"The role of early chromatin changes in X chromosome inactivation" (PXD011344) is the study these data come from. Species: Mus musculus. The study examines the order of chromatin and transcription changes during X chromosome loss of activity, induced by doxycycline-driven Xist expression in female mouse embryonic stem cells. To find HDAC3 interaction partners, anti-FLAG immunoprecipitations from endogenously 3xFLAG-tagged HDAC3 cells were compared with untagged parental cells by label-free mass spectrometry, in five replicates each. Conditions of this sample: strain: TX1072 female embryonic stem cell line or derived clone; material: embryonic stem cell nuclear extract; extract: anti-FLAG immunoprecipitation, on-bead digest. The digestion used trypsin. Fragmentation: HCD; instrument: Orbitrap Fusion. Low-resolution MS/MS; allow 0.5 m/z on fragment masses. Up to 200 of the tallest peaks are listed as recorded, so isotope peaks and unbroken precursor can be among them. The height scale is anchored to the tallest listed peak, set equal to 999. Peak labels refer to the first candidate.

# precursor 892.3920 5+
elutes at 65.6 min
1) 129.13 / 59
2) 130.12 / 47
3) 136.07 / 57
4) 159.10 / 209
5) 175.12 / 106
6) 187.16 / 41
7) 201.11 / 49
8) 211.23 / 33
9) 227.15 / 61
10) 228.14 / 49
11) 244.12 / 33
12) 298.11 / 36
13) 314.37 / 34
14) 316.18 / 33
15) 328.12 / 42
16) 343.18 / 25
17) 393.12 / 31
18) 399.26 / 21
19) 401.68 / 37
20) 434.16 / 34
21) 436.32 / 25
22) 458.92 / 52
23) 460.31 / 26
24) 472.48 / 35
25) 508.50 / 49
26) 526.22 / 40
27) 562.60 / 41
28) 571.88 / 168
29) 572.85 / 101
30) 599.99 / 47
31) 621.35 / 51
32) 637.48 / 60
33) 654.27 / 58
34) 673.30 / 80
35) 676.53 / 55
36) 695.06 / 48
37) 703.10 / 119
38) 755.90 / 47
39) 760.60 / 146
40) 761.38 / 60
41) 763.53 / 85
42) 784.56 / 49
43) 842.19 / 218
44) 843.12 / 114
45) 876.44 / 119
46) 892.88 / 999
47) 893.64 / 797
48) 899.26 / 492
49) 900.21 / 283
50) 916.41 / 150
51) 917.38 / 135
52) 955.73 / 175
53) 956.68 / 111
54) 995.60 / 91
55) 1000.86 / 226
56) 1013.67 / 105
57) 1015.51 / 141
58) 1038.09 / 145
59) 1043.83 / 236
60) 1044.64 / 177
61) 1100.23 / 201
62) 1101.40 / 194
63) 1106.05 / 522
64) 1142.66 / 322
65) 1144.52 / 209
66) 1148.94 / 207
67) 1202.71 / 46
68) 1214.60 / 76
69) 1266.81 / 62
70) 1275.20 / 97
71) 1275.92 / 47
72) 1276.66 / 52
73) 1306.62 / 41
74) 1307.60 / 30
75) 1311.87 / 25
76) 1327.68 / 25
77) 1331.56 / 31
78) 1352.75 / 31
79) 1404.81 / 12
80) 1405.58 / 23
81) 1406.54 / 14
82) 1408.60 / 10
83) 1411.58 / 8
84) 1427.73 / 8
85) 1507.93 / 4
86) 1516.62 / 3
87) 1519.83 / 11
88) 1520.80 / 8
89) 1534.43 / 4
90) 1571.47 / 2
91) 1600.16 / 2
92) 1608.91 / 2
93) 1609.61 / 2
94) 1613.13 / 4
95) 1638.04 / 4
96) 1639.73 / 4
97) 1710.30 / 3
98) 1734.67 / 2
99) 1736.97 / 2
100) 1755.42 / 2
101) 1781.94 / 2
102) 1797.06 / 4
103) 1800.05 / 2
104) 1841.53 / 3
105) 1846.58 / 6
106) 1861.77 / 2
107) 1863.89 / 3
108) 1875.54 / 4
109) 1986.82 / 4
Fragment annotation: 136.07 imm. Y, 159.10 imm. W, 175.12 y1, 328.12 b3, 401.68 b7^2+, 434.16 y3, 458.92 b8^2+, 508.50 b9^2+, 526.22 b5-H2O, 571.88 y9^2+, 621.35 y10^2+, 673.30 b6, 676.53 y5, 703.10 y11^2+, 760.60 y12^2+, 763.53 y6, 842.19 y13^2+, 876.44 y7, 899.26 y14^2+, 916.41 b8, 955.73 y15^2+, 1000.86 y25^3+, 1015.51 b9, 1043.83 y26^3+, 1142.66 y9, 1144.52 b10, 1148.94 y28^3+, 1275.20 b22^2+, 1331.56 b23^2+, 1404.81 y11, 1519.83 y12, 1520.80 y12 isotope
Peptide call: TPESEEENVEWETNRDDSDNGDINYDYVHELSLEMKR
Match confidence: confident
Other possibilities: none in contention
Modifications: none
Elemental formula: C186H277N51O75S
Calculated monoisotopic mass: 4456.9150 Da
Precursor error: +1.9 ppm
Explained intensity: 42%
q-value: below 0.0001